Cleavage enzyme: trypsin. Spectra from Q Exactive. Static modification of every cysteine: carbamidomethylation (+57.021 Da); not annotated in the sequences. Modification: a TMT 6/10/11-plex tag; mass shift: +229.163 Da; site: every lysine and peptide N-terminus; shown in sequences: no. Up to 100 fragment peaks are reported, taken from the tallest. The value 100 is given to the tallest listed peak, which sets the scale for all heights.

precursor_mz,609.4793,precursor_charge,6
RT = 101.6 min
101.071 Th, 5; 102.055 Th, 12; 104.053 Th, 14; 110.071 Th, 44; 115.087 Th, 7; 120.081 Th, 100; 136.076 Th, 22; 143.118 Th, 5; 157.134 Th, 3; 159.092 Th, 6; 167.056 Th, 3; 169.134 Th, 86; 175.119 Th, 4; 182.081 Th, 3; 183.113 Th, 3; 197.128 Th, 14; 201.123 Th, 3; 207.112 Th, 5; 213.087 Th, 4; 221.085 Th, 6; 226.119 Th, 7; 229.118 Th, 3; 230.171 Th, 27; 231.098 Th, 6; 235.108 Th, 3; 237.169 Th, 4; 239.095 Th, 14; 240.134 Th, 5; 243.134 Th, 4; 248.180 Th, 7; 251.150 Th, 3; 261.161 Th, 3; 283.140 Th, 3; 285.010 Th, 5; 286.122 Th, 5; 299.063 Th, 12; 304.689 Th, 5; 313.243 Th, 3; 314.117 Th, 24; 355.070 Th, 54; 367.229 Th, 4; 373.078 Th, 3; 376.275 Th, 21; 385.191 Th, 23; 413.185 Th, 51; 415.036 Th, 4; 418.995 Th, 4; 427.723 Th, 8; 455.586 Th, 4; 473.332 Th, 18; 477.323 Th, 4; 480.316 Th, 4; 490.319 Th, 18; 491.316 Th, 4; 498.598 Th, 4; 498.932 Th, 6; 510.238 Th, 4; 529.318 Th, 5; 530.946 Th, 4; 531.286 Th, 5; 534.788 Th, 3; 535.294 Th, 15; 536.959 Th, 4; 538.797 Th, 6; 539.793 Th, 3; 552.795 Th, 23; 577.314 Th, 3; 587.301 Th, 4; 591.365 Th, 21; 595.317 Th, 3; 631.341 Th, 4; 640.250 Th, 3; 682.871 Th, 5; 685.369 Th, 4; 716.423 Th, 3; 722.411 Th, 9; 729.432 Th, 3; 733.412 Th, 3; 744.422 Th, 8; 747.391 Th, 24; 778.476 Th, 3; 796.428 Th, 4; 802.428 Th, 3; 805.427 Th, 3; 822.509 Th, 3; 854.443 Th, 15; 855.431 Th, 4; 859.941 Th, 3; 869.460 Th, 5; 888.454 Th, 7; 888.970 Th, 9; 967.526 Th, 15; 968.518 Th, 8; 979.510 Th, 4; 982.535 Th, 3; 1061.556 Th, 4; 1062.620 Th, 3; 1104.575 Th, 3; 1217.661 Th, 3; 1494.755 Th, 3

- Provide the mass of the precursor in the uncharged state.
  Neutral mass = 6 × (m/z − 1.00728) = 3650.832 Da.

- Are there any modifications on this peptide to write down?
  Modifications to report: none.

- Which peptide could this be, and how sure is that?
  HLQMDIHIFEPQGISFLETESTFMTNK, 90%

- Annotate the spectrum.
  y1 376.275
y2 490.319
y3 591.365
y4 722.411
y5 869.460
b1 367.229
b2 480.316
b3^2 304.689
b5 854.443
b5^2 427.723
b6 967.526
b7 1104.575
b7^2 552.795
b8 1217.661
b9^2 682.871
b9^3 455.586
b10^2 747.391
b10^3 498.598
b11^3 530.946
b12^2 859.941
b13^2 888.454
b15-H2O^2 979.510
internal PQG 283.140
immonium Q 101.071
immonium E 102.055
immonium M 104.053
immonium H 110.071
immonium F 120.081
whole tag 230.171
b10^3 M+1 498.932
b11^3 M+1 531.286

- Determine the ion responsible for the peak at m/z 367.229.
  The ion b1 gives the peak at m/z 367.229; it corresponds to the first residue (H), charge 1+.

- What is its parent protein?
  Inter-alpha-trypsin inhibitor heavy chain H4 (ITIH4, Q3T052), residues 172 to 198.